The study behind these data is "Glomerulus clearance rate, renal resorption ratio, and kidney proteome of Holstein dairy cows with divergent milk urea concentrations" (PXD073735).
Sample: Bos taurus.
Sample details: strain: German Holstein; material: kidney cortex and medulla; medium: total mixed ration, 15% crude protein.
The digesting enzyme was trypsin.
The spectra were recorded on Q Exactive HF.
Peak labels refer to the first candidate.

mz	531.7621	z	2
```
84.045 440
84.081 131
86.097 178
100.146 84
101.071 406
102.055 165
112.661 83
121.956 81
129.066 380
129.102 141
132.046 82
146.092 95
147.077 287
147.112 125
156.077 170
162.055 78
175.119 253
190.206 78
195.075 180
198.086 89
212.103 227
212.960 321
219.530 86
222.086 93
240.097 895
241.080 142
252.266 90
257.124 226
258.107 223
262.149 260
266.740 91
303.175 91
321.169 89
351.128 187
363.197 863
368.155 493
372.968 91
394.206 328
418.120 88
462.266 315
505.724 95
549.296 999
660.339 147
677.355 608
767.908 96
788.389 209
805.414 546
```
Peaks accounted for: {"y1 +R": 175.119, "y2 +S": 262.149, "y3 +T": 363.197, "y4 +V": 462.266, "y5 +S": 549.296, "y6 +Q": 677.355, "y7 +Q": 805.414, "b2 +EQ": 258.107, "y7-NH3": 788.389, "y7-H2O²⁺": 394.206, "b2-H2O": 240.097, "b2-NH3": 241.080, "b3-H2O": 368.155, "a1": 102.055, "int(QQ)": 257.124, "imm(E-H2O)": 84.045, "imm(Q)": 101.071}
Candidates:
#1 EQQQSVTSR: 0.99
PTMs: none | Chemical formula: C41H71N15O18 | Precursor error: -0.5 ppm | Matched intensity: 65% | Bond coverage: 7 of 8 | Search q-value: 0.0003 | Protein: DnaJ heat shock protein family (Hsp40) member B2 (DNAJB2, F6RC82) | Protein positions: 222-230 | Organism: Bos taurus | Precursor neutral mass: 1061.510 Da